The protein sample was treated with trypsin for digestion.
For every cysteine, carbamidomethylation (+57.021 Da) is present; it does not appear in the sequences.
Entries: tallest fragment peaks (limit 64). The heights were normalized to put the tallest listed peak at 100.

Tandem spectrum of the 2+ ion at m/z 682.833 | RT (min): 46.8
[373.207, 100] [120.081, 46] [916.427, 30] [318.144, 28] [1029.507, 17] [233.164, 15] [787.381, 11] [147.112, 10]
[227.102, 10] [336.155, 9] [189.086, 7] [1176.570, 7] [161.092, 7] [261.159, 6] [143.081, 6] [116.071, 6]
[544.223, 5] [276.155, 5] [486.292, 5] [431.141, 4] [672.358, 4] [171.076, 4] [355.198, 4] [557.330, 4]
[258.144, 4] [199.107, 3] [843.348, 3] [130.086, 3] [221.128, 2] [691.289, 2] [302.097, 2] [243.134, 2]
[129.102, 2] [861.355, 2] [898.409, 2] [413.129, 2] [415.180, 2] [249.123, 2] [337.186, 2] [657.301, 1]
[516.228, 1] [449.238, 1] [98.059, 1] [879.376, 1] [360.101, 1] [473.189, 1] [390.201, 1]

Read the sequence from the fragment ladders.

From precursor m/z 682.833 and charge 2+, the neutral mass comes to 1363.651 Da.

The y series goes from the C-terminus, and its starting value is water plus a proton (19.018):
y1 147.112: +128.094 = K
y2 276.155: +129.043 = E
y3 373.207: +97.052 = P
y4 486.292: +113.085 = L/I
y5 557.330: +71.038 = A
y6 672.358: +115.028 = D
y7 787.381: +115.023 = D
y8 916.427: +129.046 = E
y9 1029.507: +113.080 = L/I
y10 1176.570: +147.063 = F
Delta mass, final y ion to intact peptide (MH+): 188.09 = a gap consistent with S + T

b-ion ladder, read starting at the N-terminus, from a single proton (1.007):
b2 189.086: +188.079 = a gap consistent with G + M, or S + T
b3 336.155: +147.069 = F
b4 449.238: +113.083 = L/I
b(n) 879.376: +430.138 = a stretch of undetermined residues

From these steps alone: {188.079}FLEDDALPEK. L stands for leucine or isoleucine, which have the same mass.

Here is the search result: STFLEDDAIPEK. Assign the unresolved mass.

ST weighs 188.080, for the gap of 188.079.
Calculated mass 1363.651 Da; observed 1363.651 Da.

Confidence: 99%
Assigned peaks:
immonium F 120.081
y1-H2O+ 129.102
y1-NH3+ 130.086
y1+ 147.112
a2+ 161.092
b2-H2O+ 171.076
b2+ 189.086
int. PE-CO 199.107
int. TF-CO 221.128
int. PE 227.102
int. FL-CO 233.164
int. LE 243.134
int. TF 249.123
y2-H2O+ 258.144
int. FL 261.159
y2+ 276.155
int. DDA 302.097
b3-H2O+ 318.144
b3+ 336.155
y3-H2O+ 355.198
int. EDD 360.101
y3+ 373.207
int. FLE 390.201
int. DDAI 415.180
int. EDDA 431.141
b4+ 449.238
int. LEDD 473.189
y4+ 486.292
y5+ 557.330
y6+ 672.358
y7+ 787.381
b8-H2O+ 861.355
b8+ 879.376
y8-H2O+ 898.409
y8+ 916.427
y9+ 1029.507
y10+ 1176.570